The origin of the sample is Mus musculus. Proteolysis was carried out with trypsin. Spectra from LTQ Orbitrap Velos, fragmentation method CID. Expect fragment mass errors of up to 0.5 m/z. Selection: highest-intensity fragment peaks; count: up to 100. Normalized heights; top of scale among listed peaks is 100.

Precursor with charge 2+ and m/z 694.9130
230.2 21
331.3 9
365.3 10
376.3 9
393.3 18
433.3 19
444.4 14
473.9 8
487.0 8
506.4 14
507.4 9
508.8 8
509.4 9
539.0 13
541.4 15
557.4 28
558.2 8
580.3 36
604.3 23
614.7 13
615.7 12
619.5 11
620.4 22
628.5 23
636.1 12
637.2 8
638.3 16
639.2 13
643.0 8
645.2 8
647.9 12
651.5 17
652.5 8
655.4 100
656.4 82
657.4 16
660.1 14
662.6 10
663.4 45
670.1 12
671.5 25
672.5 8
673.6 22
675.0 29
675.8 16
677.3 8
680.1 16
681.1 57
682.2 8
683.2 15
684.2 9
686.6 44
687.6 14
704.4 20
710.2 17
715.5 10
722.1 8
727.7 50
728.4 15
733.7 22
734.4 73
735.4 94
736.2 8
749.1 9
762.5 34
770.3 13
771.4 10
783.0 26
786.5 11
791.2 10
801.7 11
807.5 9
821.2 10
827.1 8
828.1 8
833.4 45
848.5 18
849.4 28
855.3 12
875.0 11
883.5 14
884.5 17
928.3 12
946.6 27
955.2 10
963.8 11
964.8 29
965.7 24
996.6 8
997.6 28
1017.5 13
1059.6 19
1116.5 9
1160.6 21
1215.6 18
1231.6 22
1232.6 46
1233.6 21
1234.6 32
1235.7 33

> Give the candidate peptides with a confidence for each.
[TMT6plex]-YLLDNPAVVR [confident, 99%]

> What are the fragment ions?
365.3 -> a_1+, 393.3 -> b_1+, 444.4 -> y_4+, 506.4 -> b_2+, 541.4 -> y_5+, 619.5 -> b_3+, 655.4 -> y_6+, 734.4 -> b_4+, 770.3 -> y_7+, 848.5 -> b_5+, 883.5 -> y_8+, 996.6 -> y_9+

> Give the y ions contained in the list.
y4, y5, y6, y7, y8 and y9.

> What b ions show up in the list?
b1, b2, b3, b4 and b5.

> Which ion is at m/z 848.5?
m/z 848.5 corresponds to b_5+, i.e. the first 5 residues (YLLDN), charge 1+.

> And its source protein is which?
Electron transfer flavoprotein beta subunit lysine methyltransferase (Etfbkmt, Q80ZM3), residues 99 to 108.